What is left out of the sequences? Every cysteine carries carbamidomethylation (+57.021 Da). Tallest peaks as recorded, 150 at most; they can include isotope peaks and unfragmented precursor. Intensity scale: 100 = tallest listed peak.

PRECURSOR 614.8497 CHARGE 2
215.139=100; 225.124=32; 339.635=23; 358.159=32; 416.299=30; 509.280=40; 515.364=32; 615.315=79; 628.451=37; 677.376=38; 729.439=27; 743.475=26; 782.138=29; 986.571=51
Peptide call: ELDQDLVLKR
Est. probability: 99%
Modified residues: none
Molecular formula: C53H93N15O18
Monoisotopic mass: 1227.6823 Da
Bonds covered: 6 of 9
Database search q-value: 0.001
Source protein: Gamma-glutamyl phosphate reductase (proA, B1XLA4)
Protein positions: 101-110
Precursor neutral mass: 1227.685 Da
Order not shown by the fragments: E1-L2, L8-R10
Annotation: 215.14 a2 | 225.12 b2-H2O | 358.16 b3 | 416.30 y3 | 515.36 y4 | 628.45 y5 | 743.48 y6 | 986.57 y8

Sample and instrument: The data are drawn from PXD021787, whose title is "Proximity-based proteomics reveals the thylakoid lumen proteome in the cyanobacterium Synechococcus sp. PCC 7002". Organisms in this study: Synechococcus sp. and Picosynechococcus sp. PCC 7002. The sample: strain: PCC 7002; material: cells; medium: A+ medium, 37 °C, continuous light; treatment: biotin-phenol 2.5 mM 30 min then H2O2 10 mM 1 min (APEX2 labelling); extract: streptavidin enrichment of biotinylated proteins, on-bead trypsin digest. Proteolysis was carried out with trypsin. Note that the instrument was Q Exactive HF-X. Note that fragments of known charge are reported as if singly charged.